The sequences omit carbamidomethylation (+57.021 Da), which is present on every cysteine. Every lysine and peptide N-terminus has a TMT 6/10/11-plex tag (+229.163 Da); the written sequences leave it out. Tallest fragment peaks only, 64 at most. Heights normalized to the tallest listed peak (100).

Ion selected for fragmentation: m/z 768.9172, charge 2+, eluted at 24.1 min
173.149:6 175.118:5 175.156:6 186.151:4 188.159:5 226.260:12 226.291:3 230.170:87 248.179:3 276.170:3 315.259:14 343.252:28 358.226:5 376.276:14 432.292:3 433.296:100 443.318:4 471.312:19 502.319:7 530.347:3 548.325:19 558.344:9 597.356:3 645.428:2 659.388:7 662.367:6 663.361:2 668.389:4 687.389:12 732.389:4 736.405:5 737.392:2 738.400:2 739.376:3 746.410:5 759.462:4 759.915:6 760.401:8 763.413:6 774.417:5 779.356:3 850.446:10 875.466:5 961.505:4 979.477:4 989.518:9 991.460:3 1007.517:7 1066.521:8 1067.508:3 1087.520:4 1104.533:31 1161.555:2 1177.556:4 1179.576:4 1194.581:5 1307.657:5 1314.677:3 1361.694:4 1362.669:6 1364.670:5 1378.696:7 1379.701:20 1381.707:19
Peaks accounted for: 376.276: y1 +K | 433.296: y2 +G | 548.325: y3 +N[Deamidated] | 662.367: y4 +N | 763.413: y5 +T | 850.446: y6 +S | 979.477: y7 +E | 1066.521: y8 +S | 1194.581: y9 +Q | 343.252: b1 +L | 471.312: b2 +Q | 558.344: b3 +S | 687.389: b4 +E | 774.417: b5 +S | 875.466: b6 +T | 989.518: b7 +N | 1104.533: b8 +N[Deamidated] | 1161.555: b9 +G | 1177.556: y9-NH3 | 1087.520: b8-NH3 | 315.259: a1 | 443.318: a2 | 530.347: a3 | 659.388: a4 | 759.915: prec-H2O^2+ | 760.401: prec-NH3^2+ | 230.170: cleaved tag
Suggested sequence: LQSESTNN[Deamidated]GK, 99%
Modifications: deamidation on N8; Formula: C58[13C]8H111N15[15N]2O24; Share of listed intensity explained: 69%; Bond coverage: 9 of 9; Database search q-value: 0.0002; Protein: Exosome RNA helicase MTR4 (MTREX, P42285); Organism: Homo sapiens; Residues the ladder does not order: none

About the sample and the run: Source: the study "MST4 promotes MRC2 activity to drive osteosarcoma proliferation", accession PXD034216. The sample was sourced from Homo sapiens. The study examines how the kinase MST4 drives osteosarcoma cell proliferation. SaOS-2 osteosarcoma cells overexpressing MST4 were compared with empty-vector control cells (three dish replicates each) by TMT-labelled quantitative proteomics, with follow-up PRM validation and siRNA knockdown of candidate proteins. Sample conditions: strain: SaOS-2; material: osteosarcoma cells; tmt mix: MST4 overexpression and empty vector control, three replicates each. The enzyme used for digestion was trypsin. Measured on Orbitrap Fusion (HCD).